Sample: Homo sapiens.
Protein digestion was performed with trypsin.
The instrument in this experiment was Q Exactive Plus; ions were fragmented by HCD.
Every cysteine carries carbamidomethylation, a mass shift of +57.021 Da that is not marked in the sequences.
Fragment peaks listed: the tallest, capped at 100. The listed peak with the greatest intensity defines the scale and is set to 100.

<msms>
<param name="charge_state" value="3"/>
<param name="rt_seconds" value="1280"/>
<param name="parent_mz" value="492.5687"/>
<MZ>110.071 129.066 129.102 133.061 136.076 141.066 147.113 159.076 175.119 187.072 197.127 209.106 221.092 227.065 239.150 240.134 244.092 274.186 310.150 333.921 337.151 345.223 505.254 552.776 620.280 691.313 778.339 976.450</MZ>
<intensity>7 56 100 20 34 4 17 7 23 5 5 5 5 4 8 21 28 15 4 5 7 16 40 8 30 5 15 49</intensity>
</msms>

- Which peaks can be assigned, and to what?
  129.066 → b2
976.450 → y9
505.254 → y4
620.280 → y5
244.092 → b3
175.119 → y1
345.223 → y3
274.186 → y2
552.776 → y10^2+
159.076 → int. SA
187.072 → int. AD
691.313 → y6
141.066 → int. SA-H2O

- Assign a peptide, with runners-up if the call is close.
  GADQKPTSADCAVR
Probability: 0.99
Alternative assignments: none close

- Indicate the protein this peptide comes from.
  SURP and G-patch domain-containing protein 2 (SUGP2, Q8IX01), residues 646 to 659.

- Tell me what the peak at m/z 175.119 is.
  m/z 175.119 is assigned as y1, that is, the last residue (R), charge 1+.